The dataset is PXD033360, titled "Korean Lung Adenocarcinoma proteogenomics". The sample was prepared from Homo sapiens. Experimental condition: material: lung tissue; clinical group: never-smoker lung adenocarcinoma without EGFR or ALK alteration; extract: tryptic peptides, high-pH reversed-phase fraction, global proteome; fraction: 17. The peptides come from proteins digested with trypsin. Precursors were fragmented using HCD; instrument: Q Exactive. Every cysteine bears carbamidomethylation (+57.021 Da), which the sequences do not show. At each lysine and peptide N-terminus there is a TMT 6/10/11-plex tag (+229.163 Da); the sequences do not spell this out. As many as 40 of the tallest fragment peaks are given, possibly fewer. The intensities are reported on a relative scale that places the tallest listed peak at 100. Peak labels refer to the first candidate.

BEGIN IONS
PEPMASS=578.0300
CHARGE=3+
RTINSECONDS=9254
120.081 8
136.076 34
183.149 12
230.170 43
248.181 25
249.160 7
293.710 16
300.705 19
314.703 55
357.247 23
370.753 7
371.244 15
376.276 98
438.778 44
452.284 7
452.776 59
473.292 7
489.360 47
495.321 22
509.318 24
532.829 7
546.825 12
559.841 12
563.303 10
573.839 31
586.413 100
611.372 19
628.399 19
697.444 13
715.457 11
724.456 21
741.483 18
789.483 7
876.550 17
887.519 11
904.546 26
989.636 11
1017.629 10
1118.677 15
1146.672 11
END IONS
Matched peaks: 376.28 (y1 +K); 489.36 (y2 +L); 586.41 (y3 +P); 293.71 (y3++); 715.46 (y4 +E); 628.40 (b3 +RLE); 314.70 (b3++); 741.48 (b4 +I); 371.24 (b4++); 904.55 (b5 +Y); 452.78 (b5++); 1017.63 (b6 +L); 509.32 (b6++); 1146.67 (b7 +E); 573.84 (b7++); 697.44 (y4-H2O); 611.37 (b3-NH3); 724.46 (b4-NH3); 887.52 (b5-NH3); 876.55 (a5); 989.64 (a6); 1118.68 (a7); 136.08 (Imm-Y); 230.17 (cleaved tag)
Suggested sequence: RLEIYLEPLK, secure
Mods: only the fixed ones; Molecular formula: C76[13C]8H140N16[15N]2O20; Matched intensity: 76%; Bonds covered: 7 of 9; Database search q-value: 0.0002; Protein: Protrudin (ZFYVE27, Q5T4F4); Species: Homo sapiens; Order taken from the database: R1-E3